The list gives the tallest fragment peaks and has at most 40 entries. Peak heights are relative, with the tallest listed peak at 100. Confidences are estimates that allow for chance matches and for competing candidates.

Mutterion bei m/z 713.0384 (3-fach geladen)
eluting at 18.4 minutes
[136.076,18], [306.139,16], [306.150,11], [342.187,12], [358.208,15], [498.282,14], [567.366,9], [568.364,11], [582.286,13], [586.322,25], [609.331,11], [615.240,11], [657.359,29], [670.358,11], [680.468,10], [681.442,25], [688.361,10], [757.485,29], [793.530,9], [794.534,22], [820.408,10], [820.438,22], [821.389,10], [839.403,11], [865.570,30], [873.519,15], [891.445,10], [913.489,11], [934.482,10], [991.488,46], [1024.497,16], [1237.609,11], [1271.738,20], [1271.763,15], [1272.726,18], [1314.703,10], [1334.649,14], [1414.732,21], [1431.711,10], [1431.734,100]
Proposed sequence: AAYVSLTPPFVGNYALDGGPK
Estimated confidence: probable, 90%
Mods: none; Molecular formula: C100H149N23O29; Calculated mass: 2136.0892 Da; Error: +2.0 ppm; Matched intensity: 40%; Observed mass: 2136.093 Da; Order taken from the database: A1-Y3, V4-T7, F10-V11, G12-N13, L16-D17, G18-K21
Peak identities: 136.076 imm. Y, 306.150 b3, 358.208 y4, 586.322 y6, 657.359 y7, 688.361 b7-H2O, 820.408 y8, 991.488 y10, 1237.609 y12, 1334.649 y13, 1431.734 y14

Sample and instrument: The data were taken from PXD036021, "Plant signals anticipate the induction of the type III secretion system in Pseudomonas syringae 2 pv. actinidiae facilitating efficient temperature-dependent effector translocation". The origin of the sample is Pseudomonas syringae. Sample conditions: material: culture supernatant (secretome); medium: hrp-inducing minimal medium (HIM). Protein digestion was performed with trypsin. Mass spectrometer: TripleTOF 5600.